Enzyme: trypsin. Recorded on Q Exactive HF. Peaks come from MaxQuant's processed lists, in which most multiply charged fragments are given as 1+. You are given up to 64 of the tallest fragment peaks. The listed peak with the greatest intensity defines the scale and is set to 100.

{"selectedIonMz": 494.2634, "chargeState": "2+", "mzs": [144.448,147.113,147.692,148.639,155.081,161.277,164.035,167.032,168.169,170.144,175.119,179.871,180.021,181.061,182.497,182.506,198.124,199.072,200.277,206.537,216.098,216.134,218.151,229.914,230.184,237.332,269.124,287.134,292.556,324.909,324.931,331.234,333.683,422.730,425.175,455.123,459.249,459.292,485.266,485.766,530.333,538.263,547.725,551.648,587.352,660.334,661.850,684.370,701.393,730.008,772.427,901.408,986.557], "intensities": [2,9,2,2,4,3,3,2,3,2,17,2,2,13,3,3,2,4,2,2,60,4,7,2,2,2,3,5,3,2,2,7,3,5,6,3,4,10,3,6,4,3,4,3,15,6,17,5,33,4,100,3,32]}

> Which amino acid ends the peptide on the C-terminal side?
It is lysine (K).

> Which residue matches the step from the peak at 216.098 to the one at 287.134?
Delta = 71.036; match: alanine (A) (residue mass 71.037).

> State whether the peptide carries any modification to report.
No, none to report.

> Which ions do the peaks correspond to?
147.113 y1; 218.151 y2; 331.234 y3; 459.292 y5; 530.333 y6; 587.352 y7; 701.393 y8; 772.427 y9; 216.098 b2; 287.134 b3; 684.370 y8-NH3; 199.072 b2-NH3; 269.124 b3-H2O

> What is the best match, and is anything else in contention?
SQANGAGALAK (prob. 0.99)

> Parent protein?
Poly(A)-specific ribonuclease PARN (Parn, Q8VDG3), residues 151 to 161.